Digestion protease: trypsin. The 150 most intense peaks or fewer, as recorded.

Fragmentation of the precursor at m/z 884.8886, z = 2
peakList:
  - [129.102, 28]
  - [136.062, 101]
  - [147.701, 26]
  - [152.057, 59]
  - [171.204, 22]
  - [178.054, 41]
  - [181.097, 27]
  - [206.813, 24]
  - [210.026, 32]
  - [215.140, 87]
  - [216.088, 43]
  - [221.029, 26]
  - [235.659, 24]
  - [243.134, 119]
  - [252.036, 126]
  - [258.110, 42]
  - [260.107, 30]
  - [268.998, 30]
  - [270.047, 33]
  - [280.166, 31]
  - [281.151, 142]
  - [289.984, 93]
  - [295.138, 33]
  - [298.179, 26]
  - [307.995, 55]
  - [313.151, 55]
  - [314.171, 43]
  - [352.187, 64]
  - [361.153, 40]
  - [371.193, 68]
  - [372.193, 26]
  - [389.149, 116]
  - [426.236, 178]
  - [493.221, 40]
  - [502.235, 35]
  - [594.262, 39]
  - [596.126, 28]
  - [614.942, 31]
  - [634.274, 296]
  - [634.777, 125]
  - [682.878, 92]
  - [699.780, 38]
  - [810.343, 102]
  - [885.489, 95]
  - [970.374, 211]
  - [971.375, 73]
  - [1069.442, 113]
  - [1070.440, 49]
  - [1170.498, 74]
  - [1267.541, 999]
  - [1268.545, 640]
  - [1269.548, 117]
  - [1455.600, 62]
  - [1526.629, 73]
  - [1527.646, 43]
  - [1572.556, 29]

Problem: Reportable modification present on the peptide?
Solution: Yes (carbamidomethylation on C9 and carbamidomethylation on C13).

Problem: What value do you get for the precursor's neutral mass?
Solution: In daltons, 1767.763, from (m/z − 1.00728) × 2.

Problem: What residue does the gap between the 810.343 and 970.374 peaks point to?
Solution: Observed difference: 160.031. Matching residue: cysteine (C) with carbamidomethylation. Residue mass: 160.031.

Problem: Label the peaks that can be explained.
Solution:
m/z 1267.541: y11
m/z 1268.545: y11 iso1
m/z 634.274: y11(2+)
m/z 970.374: y8
m/z 634.777: y11(2+) iso1
m/z 243.134: b2
m/z 1269.548: y11 iso2
m/z 389.149: int(EAGM)
m/z 1069.442: y9
m/z 810.343: y7
m/z 215.140: a2
m/z 1170.498: y10
m/z 971.375: y8 iso1
m/z 1526.629: y14
m/z 371.193: b4
m/z 1455.600: y13
m/z 1070.440: y9 iso1
m/z 314.171: b3
m/z 258.110: int(EAG)
m/z 493.221: y4
m/z 361.153: int(TVC[+57.0215])
m/z 594.262: y5
m/z 502.235: b5
m/z 280.166: int(PTV-H2O)
m/z 260.107: int(VC[+57.0215])
m/z 298.179: int(PTV)
m/z 372.193: b4 iso1

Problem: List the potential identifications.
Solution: IEAGMPTVC[+57.0215]SETC[+57.0215]TGR
Est. probability: 99%

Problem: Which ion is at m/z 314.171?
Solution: m/z: 314.171 | Ion: b3 | Description: the first 3 residues (IEA), charge 1+